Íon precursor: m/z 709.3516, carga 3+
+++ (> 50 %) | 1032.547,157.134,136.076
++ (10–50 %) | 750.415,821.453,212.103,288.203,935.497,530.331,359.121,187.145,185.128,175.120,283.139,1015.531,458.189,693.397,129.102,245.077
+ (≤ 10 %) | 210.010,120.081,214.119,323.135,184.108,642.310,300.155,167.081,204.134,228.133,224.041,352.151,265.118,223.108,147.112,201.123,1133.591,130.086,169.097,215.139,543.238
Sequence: AIDENVTSYTPNAGYLELR
Confidence in the match: 99%
Modified residues: none
Calculated mass: 2125.0328 Da
Mass error: +0.1 ppm
Intensity explained: 85%
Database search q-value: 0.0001
Protein: Probable N-acetyl-LL-diaminopimelate aminotransferase (dapX, P16524)
Position in protein: 53-71
Taxon: Bacillus subtilis
Order taken from the database: A1-I2, E4-N5, T7-Y9, L16-E17
Peak assignments: immonium Y at 136.076; a2+ at 157.134; y1+ at 175.120; int PN-CO at 184.108; b2+ at 185.128; int VT at 201.123; int PN at 212.103; int NV at 214.119; int DE at 245.077; int YT at 265.118; int PNA at 283.139; y2+ at 288.203; b3+ at 300.155; int TSY at 352.151; int DEN at 359.121; int DENV at 458.189; y4+ at 530.331; b5+ at 543.238; b6+ at 642.310; y5+ at 693.397; y6+ at 750.415; y7+ at 821.453; y8+ at 935.497; y9-NH3+ at 1015.531; y9+ at 1032.547; y10+ at 1133.591

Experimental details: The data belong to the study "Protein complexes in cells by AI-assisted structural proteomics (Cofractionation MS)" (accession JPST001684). The sample analysed here came from Bacillus subtilis subsp. subtilis str. 168. Experimental condition: strain: 168. Proteolysis: trypsin. Acquisition was done on Q Exactive.